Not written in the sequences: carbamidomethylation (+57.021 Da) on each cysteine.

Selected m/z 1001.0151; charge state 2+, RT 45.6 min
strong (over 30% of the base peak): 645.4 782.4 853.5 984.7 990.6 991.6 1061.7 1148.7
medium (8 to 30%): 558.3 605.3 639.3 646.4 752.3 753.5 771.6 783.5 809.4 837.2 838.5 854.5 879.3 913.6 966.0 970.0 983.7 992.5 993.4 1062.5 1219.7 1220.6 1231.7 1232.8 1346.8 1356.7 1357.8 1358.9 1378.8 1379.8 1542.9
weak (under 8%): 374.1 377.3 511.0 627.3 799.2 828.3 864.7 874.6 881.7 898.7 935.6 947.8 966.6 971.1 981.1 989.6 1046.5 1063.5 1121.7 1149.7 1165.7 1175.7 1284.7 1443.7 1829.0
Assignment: ALGSMYFGLAHAHSLAAAGR (secure)
Mods: none
Chemical formula: C89H137N27O24S
Theoretical neutral mass: 2000.0050 Da
Intensity explained: 61%
Bond coverage: 10 of 19
Stretches of unproven order: A1-S4, G8-L9, L15-R20
Assignments: 558.3: y6 | 645.4: y7 | 782.4: y8 | 853.5: y9 | 990.6: y10 | 1061.7: y11 | 1231.7: y13 | 1378.8: y14 | 771.6: y15^2 | 837.2: y16^2 | 1148.7: b11 | 1219.7: b12 | 1356.7: b13 | 1443.7: b14 | 627.3: y7-H2O | 605.3: b6-H2O | 752.3: b7-H2O | 809.4: b8-H2O | 646.4: y7 13C | 783.5: y8 13C | 854.5: y9 13C | 991.6: y10 13C | 1062.5: y11 13C | 1149.7: b11 13C | 1357.8: b13 13C | 1379.8: y14 13C

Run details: Species: Cutibacterium granulosum DSM 20700. Protein digestion was performed with trypsin. The measurements used Orbitrap Fusion Lumos as the mass spectrometer and CID for fragmentation. Expect fragment mass errors of up to 0.5 m/z.